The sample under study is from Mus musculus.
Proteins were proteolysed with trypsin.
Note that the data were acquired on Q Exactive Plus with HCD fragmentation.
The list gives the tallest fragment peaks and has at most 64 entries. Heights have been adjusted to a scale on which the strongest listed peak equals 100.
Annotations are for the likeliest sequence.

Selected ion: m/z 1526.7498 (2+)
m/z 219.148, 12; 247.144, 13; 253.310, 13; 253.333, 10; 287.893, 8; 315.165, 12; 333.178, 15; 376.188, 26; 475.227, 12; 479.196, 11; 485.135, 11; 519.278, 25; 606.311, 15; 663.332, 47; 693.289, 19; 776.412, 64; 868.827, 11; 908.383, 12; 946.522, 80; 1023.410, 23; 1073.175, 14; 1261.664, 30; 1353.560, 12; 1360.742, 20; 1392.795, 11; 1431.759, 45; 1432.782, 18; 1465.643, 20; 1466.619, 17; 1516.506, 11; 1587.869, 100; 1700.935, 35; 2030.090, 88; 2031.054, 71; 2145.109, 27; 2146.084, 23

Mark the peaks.
219.148 -> a2, 247.144 -> b2, 315.165 -> y3-H2O, 333.178 -> y3, 376.188 -> b3, 479.196 -> int. FEMA, 519.278 -> y5, 606.311 -> y6, 663.332 -> y7, 693.289 -> b6, 776.412 -> y8, 908.383 -> b8, 946.522 -> y10, 1023.410 -> b9, 1261.664 -> y13, 1360.742 -> y14, 1431.759 -> y15, 1465.643 -> b13, 1587.869 -> y17, 1700.935 -> y18, 2030.090 -> y21, 2145.109 -> y22

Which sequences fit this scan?
1) VFEMADSQDPTMIGVAVDTVGILGSSVEGK 99%

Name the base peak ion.
Identity of m/z 1587.869: y17 - the last 17 residues (GVAVDTVGILGSSVEGK), charge 1+.

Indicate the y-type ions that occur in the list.
y3, y5, y6, y7, y8, y10, y13, y14, y15, y17, y18, y21 and y22.

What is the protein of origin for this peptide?
26S proteasome non-ATPase regulatory subunit 5 (Psmd5, Q8BJY1), residues 300 to 329.